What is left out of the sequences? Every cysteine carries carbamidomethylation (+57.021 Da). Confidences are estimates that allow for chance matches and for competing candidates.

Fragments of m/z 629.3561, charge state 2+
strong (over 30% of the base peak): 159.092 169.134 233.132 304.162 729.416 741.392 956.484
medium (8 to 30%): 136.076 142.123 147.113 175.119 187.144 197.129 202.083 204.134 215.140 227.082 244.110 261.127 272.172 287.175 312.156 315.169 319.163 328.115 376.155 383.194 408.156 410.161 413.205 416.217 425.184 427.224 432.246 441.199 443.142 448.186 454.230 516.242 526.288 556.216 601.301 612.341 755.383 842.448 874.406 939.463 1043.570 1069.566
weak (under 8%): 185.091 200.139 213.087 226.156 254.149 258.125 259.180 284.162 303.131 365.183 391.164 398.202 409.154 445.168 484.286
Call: LTSNIVPTLN(deam)GK
Confidence in the match: 0.99
PTMs: deamidation on N10
Elemental formula: C55H96N14O19
Calculated mass: 1256.6976 Da
Mass error: +0.0 ppm
Organism: Bombyx mori
Observed mass: 1256.698 Da
Order taken from the database: L1-T2, S3-N4, V6-T8
What each peak is: 147.11 is y(1) | 187.14 is a(2) | 197.13 is b(2)-H2O | 204.13 is y(2) | 215.14 is b(2) | 284.16 is b(3)-H2O | 303.13 is internal-TSN | 315.17 is internal-SNI | 319.16 is y(3) | 398.20 is b(4)-H2O | 416.22 is b(4) | 432.25 is y(4) | 612.34 is y(6)-H2O | 729.42 is y(7) | 1043.57 is y(10)

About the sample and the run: The sample comes from Bombyx mori. Recorded for this sample: material: whole animal; time: pupa, day 3 post-pupation; stage: pupa. The digestion used trypsin. Fragmentation: HCD; instrument: Orbitrap Exploris 480.